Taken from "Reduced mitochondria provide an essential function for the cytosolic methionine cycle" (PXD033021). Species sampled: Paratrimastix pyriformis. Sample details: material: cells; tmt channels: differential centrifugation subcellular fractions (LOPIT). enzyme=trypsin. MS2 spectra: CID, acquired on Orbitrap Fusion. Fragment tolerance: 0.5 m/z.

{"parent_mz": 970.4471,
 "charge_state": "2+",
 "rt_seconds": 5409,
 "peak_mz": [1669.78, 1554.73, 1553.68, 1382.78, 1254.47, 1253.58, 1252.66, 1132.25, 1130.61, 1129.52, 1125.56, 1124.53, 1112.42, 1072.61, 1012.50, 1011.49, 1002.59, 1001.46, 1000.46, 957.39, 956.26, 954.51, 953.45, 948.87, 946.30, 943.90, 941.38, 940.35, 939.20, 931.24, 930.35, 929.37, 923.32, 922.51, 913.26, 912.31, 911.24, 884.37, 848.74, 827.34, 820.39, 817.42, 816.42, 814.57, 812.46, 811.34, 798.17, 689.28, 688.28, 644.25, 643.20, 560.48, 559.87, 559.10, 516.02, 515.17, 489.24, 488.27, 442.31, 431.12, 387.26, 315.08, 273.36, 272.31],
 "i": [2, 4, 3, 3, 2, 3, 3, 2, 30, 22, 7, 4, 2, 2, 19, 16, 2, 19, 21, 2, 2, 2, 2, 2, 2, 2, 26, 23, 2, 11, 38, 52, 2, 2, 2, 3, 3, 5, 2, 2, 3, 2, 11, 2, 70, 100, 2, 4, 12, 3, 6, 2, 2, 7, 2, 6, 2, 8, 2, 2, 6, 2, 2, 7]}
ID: [Acetyl]-MQEGAEQIAEPAQQDPR (99%)
Theoretical neutral mass: 1938.8742 Da | Precursor mass error: +2.8 ppm | Protein match: Ribosomal RNA small subunit methyltransferase NEP1 (PAPYR_2364, A0ABQ8UUT8) | Measured neutral mass: 1938.880 Da | Residues whose order the peaks leave open: M1-E3, P11-A12, P16-R17
Fragment ions:
y2: 272.31
y3: 387.26
b3: 431.12
b4: 488.27
b4 13C: 489.24
y4: 515.17
y4 13C: 516.02
b5: 559.10
y5: 643.20
y5 13C: 644.25
b6: 688.28
b6 13C: 689.28
y7: 811.34
b7: 816.42
b7 13C: 817.42
b8-18: 911.24
b8: 929.37
b8 13C: 930.35
y8: 940.35
b9: 1000.46
y9: 1011.49
b10-17: 1112.42
y10: 1124.53
b10: 1129.52
y11: 1252.66
b14: 1553.68